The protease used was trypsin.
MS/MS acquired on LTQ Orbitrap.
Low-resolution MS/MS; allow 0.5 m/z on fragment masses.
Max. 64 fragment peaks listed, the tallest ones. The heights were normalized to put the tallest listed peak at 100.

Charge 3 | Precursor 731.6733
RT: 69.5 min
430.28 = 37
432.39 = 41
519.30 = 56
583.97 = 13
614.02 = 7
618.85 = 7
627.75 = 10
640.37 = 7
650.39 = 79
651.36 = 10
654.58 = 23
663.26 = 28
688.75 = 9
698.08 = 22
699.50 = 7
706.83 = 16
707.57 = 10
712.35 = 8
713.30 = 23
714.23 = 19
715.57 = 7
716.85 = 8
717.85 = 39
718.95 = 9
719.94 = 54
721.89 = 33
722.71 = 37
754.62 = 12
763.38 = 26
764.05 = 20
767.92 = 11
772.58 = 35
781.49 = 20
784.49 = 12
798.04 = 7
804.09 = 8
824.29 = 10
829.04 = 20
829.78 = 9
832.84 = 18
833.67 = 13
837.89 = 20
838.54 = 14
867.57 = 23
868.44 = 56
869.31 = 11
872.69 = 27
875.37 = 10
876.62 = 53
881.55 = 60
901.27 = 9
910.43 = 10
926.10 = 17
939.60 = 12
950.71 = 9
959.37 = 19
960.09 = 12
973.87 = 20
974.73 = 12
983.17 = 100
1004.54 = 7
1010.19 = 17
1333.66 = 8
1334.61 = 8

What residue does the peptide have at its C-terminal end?
Arginine, symbol R.

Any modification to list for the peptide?
None.

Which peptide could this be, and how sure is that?
VENVSPHFNETASMMSGVTR
Probability correct: 99%

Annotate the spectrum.
y4+ (432.39); y5+ (519.30); y6+ (650.39); y7+ (781.49); y8+ (868.44); y9+ (939.60); y14++ (784.49); y15++ (832.84); y16++ (876.62); y17++ (926.10); y18++ (983.17); b11++ (627.75); b12++ (663.26); b14++ (772.58); b15++ (837.89); b16++ (881.55); b18++ (959.37); b19++ (1010.19); y16-H2O++ (867.57); b11-H2O++ (618.85); b12-H2O++ (654.58); b15-H2O++ (829.04); b13++ or y13-H2O++ (706.83); y6+ iso1 (651.36); y8+ iso1 (869.31)

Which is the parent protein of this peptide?
Protein CASP (COY1, P34237), residues 438 to 457.

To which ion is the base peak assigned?
m/z 983.17: y18++, the last 18 residues (NVSPHFNETASMMSGVTR), charge 2+.